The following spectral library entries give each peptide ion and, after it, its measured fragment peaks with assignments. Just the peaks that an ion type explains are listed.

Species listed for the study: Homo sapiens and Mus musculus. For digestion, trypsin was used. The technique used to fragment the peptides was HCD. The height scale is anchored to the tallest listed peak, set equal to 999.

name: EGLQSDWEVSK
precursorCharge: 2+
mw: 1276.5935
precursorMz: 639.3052
masses: [101.07, 102.06, 129.10, 130.09, 147.11, 159.08, 159.09, 169.06, 187.07, 234.15, 282.15, 299.17, 333.22, 386.20, 410.20, 462.26, 480.72, 518.19, 648.34, 763.37, 850.40, 961.43, 978.45]
heights: [604, 271, 934, 353, 782, 171, 523, 224, 595, 986, 433, 474, 338, 165, 183, 297, 240, 205, 299, 287, 999, 416, 344]
annotation: ["Q immonium", "a1", "y1-H2O", "y1-NH3", "y1", "a2", "W immonium", "b2-H2O", "b2", "y2", "b3-H2O", "int(GLQ)", "y3", "int(GLQS)", "b4-H2O", "y4", "y8-H2O 2+", "int(SDWE)", "y5", "y6", "y7", "y8-NH3", "y8"]
Probability correct: 99%